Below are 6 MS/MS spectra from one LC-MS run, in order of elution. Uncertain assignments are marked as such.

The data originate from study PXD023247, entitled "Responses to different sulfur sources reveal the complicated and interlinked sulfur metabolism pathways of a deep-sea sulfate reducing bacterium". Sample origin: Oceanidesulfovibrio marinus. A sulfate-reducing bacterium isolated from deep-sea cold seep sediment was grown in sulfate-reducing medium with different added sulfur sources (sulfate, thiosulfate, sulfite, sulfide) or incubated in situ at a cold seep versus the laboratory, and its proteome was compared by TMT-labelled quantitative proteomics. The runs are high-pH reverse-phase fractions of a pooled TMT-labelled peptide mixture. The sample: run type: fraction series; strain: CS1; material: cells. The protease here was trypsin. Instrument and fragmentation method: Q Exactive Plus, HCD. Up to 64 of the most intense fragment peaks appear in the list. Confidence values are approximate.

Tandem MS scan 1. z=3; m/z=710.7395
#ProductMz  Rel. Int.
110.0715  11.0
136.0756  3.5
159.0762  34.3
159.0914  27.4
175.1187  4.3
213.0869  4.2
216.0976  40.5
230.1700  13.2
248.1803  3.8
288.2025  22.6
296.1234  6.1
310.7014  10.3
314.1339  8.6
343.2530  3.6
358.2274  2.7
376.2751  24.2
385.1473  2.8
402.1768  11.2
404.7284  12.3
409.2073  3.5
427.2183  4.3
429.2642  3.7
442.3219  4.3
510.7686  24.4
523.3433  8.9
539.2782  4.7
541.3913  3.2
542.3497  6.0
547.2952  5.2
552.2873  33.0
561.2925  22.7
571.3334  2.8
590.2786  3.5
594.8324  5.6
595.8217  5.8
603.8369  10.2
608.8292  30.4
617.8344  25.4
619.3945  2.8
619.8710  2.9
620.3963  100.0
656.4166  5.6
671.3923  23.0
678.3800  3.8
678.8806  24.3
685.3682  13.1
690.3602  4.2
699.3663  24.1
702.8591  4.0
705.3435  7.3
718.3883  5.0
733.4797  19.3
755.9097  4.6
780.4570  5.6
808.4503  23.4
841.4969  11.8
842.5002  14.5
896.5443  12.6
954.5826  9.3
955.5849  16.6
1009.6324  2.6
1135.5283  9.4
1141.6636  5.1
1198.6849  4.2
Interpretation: (tmt)-QAIEHPDTLYLPFK(tmt)
Match probability: 99%
Close rivals: n/a
Modifications: a TMT 6/10/11-plex tag on the N-terminus and a TMT 6/10/11-plex tag on K14
Calculated monoisotopic mass: 2129.1927 Da
Precursor neutral mass: 2129.197 Da
Residues the ladder does not order: P6-D7
Labelled peaks: {"y1": 376.28, "y2": 523.34, "y3": 620.40, "y3^2": 310.70, "y4": 733.48, "y5": 896.54, "y6": 1009.63, "b1": 358.23, "b2": 429.26, "b3": 542.35, "b4": 671.39, "b5": 808.45, "b5^2": 404.73, "b7^2": 510.77, "b8^2": 561.29, "b9^2": 617.83, "b10^2": 699.37, "b11^2": 755.91, "b8-H2O^2": 552.29, "b9-H2O^2": 608.83, "b10-H2O^2": 690.36, "a5": 780.46, "internal PD": 213.09, "internal PDT-H2O": 296.12, "internal PDT": 314.13, "internal PDTL": 427.22, "internal PDTLY": 590.28, "imm. H": 110.07, "imm. Y": 136.08, "tag ion": 230.17}

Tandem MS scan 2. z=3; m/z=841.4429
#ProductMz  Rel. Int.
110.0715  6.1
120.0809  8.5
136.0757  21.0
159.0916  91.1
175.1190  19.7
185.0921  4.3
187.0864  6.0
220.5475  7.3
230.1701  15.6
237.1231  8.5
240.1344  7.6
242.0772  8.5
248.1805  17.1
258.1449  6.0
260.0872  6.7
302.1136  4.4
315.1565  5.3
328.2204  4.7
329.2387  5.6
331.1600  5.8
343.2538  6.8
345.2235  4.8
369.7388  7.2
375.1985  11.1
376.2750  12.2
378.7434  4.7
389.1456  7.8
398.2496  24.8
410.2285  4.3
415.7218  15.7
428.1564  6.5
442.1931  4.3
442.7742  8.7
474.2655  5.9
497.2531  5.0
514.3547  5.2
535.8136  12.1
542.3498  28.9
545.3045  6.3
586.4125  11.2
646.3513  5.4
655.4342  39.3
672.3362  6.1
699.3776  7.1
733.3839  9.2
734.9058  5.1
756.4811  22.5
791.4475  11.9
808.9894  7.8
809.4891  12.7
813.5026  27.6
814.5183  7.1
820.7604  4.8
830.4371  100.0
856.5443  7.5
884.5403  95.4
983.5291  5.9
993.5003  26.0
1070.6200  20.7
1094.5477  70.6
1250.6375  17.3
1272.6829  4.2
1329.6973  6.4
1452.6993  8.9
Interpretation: (tmt)-VNVITGAWN(deam)SGVTYPSTAVAER
Match probability: 95%
Close rivals: n/a
Modifications: a TMT 6/10/11-plex tag on the N-terminus and deamidation on N9
Calculated monoisotopic mass: 2521.3016 Da
Precursor neutral mass: 2521.307 Da
Residues the ladder does not order: N2-V3, N9-S10, A20-E21
Labelled peaks: {"y1": 175.12, "y3": 375.20, "y4": 474.27, "y5": 545.30, "y6": 646.35, "y7": 733.38, "y8": 830.44, "y8^2": 415.72, "y9": 993.50, "y9^2": 497.25, "y10": 1094.55, "y12": 1250.64, "y14": 1452.70, "b1": 329.24, "b3": 542.35, "b4": 655.43, "b5": 756.48, "b6": 813.50, "b7": 884.54, "b8": 1070.62, "b10": 1272.68, "b11": 1329.70, "a3": 514.35, "a7": 856.54, "internal PS": 185.09, "internal GVT-H2O": 240.13, "internal N(deam)SG-H2O": 242.08, "internal GVT": 258.14, "internal N(deam)SG": 260.09, "internal WN(deam)": 302.11, "internal WN(deam)S": 389.15, "imm. Y": 136.08, "imm. W": 159.09, "tag ion": 230.17}

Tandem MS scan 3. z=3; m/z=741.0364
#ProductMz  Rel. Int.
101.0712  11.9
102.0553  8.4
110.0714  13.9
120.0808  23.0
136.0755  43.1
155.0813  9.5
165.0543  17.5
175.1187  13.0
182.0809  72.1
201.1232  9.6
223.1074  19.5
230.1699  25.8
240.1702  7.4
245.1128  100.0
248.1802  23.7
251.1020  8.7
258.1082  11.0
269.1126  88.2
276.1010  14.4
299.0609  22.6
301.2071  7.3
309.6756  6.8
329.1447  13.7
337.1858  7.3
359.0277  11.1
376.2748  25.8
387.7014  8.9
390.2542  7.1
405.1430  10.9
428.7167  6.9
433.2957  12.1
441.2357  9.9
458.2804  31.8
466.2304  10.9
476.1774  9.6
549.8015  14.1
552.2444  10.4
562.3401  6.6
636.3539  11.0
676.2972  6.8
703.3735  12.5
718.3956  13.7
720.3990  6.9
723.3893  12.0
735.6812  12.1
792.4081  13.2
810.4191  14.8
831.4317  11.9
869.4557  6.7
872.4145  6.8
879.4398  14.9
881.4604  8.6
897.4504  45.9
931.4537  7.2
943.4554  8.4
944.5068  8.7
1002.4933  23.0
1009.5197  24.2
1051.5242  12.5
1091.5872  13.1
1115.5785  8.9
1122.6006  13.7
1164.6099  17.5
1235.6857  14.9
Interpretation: (tmt)-AFTSSSSPGISLM(ox)QEAISY
Match probability: 99%
Close rivals: n/a
Modifications: a TMT 6/10/11-plex tag on the N-terminus and oxidation on M13
Calculated monoisotopic mass: 2220.0823 Da
Precursor neutral mass: 2220.087 Da
Residues the ladder does not order: F2-S4, P8-G9, S11-I17
Labelled peaks: {"y1": 182.08, "y2": 269.11, "b1": 301.21, "b4": 636.35, "b5": 723.39, "b6": 810.42, "b7": 897.45, "b9": 1051.52, "b10": 1164.61, "y2-H2O": 251.10, "b6-H2O": 792.41, "b7-H2O": 879.44, "a7": 869.46, "internal QEA": 329.14, "internal M(ox)QE": 405.14, "internal M(ox)QEA": 476.18, "imm. Q": 101.07, "imm. E": 102.06, "imm. F": 120.08, "imm. Y": 136.08, "tag ion": 230.17}

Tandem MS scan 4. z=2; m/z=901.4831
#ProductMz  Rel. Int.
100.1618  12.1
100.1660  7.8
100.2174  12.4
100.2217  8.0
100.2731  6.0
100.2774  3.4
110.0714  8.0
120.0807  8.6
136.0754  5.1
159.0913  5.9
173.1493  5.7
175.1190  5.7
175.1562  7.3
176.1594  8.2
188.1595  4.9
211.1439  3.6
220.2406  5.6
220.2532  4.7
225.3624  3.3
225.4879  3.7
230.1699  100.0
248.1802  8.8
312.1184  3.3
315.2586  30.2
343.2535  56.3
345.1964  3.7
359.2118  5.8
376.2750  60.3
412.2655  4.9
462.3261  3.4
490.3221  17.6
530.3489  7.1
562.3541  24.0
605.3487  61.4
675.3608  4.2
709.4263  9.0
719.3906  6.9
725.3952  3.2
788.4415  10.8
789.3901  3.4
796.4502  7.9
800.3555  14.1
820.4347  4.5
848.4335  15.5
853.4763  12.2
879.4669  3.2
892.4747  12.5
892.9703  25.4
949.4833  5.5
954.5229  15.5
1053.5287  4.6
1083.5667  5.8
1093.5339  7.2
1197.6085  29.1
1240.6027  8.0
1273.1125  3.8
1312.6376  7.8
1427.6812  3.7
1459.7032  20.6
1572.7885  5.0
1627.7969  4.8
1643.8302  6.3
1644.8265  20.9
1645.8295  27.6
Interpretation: (tmt)-IFDNETGSFWK(tmt)
Match probability: 99%
Close rivals: n/a
Modifications: a TMT 6/10/11-plex tag on the N-terminus and a TMT 6/10/11-plex tag on K11
Calculated monoisotopic mass: 1800.9452 Da
Precursor neutral mass: 1800.952 Da
Residues the ladder does not order: none
Labelled peaks: {"y1": 376.28, "y2": 562.35, "y3": 709.43, "y4": 796.45, "y5": 853.48, "y6": 954.52, "y7": 1083.57, "y8": 1197.61, "y9": 1312.64, "y10": 1459.70, "b1": 343.25, "b2": 490.32, "b3": 605.35, "b4": 719.39, "b5": 848.43, "b6": 949.48, "b8": 1093.53, "b9": 1240.60, "a1": 315.26, "a2": 462.33, "a5": 820.43, "precursor-H2O^2": 892.47, "precursor-NH3^2": 892.97, "imm. F": 120.08, "imm. W": 159.09, "tag ion": 230.17}

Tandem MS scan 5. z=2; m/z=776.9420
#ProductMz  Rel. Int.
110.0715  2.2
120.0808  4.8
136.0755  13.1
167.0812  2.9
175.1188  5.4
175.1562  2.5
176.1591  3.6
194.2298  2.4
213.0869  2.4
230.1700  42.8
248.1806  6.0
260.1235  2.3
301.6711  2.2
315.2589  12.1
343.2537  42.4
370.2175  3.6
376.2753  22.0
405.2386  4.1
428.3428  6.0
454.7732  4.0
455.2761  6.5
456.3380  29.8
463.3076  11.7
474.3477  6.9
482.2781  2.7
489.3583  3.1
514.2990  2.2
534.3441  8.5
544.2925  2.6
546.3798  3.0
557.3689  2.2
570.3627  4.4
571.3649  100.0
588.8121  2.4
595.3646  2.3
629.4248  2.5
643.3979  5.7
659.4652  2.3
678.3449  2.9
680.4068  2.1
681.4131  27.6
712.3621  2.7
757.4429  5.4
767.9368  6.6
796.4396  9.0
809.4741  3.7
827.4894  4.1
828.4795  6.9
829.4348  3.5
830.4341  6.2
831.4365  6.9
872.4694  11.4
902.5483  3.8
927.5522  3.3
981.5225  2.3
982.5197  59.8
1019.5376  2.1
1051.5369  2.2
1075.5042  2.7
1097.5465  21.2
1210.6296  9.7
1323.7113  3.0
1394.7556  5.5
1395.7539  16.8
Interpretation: (tmt)-LIN(deam)WDFASK(tmt)
Match probability: 99%
Close rivals: n/a
Modifications: a TMT 6/10/11-plex tag on the N-terminus, deamidation on N3 and a TMT 6/10/11-plex tag on K9
Calculated monoisotopic mass: 1551.8703 Da
Precursor neutral mass: 1551.869 Da
Residues the ladder does not order: none
Labelled peaks: {"y1": 376.28, "y2": 463.31, "y3": 534.34, "y4": 681.41, "y5": 796.44, "y6": 982.52, "y7": 1097.55, "y8": 1210.63, "b1": 343.25, "b2": 456.34, "b3": 571.36, "b4": 757.44, "b5": 872.47, "b6": 1019.54, "a1": 315.26, "a2": 428.34, "precursor-H2O^2": 767.94, "imm. F": 120.08, "tag ion": 230.17}

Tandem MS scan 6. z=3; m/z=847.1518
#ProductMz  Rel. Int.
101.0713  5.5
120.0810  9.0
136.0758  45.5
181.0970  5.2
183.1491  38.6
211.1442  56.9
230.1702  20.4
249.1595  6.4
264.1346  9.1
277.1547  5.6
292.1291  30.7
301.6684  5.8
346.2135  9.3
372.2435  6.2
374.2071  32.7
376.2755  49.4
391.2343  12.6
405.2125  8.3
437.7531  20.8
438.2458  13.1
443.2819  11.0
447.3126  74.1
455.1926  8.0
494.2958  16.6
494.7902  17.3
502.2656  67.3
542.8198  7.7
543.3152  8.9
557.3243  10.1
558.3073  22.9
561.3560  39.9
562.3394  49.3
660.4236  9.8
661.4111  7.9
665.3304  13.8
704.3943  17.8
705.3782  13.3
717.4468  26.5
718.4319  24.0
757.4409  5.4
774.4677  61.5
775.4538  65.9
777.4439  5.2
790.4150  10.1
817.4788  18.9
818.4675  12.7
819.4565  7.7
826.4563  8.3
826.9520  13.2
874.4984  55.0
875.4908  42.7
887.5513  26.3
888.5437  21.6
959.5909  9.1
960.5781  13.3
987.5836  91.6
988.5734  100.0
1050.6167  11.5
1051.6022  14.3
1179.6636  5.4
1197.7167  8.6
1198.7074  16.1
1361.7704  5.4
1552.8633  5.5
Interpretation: (tmt)-AAANFLGLPLYQYLGGVN(deam)AK(tmt)
Match probability: 65%
Close rivals: (tmt)-AAANFLGLPLYQ(deam)YLGGVNAK(tmt) (15%); (tmt)-AAAN(deam)FLGLPLYQYLGGVNAK(tmt) (15%)
Precursor neutral mass: 2538.434 Da
Labelled peaks for the first candidate: {"y1": 376.28, "y2": 447.31, "y3": 562.34, "y4": 661.41, "y5": 718.43, "y6": 775.45, "y7": 888.54, "y8": 1051.60, "y9": 1179.66, "y12": 1552.86, "b2": 372.24, "b3": 443.28, "b4": 557.32, "b5": 704.39, "b6": 817.48, "b7": 874.50, "b8": 987.58, "b10": 1197.72, "a8": 959.59, "internal LP-CO": 183.15, "internal LP": 211.14, "internal LY-CO": 249.16, "internal YQ-CO": 264.13, "internal LY": 277.15, "internal YQ": 292.13, "internal PLY": 374.21, "internal LYQ": 405.21, "internal YQY": 455.19, "internal PLYQ": 502.27, "internal PLYQY": 665.33, "imm. Q": 101.07, "imm. F": 120.08, "imm. Y": 136.08, "tag ion": 230.17}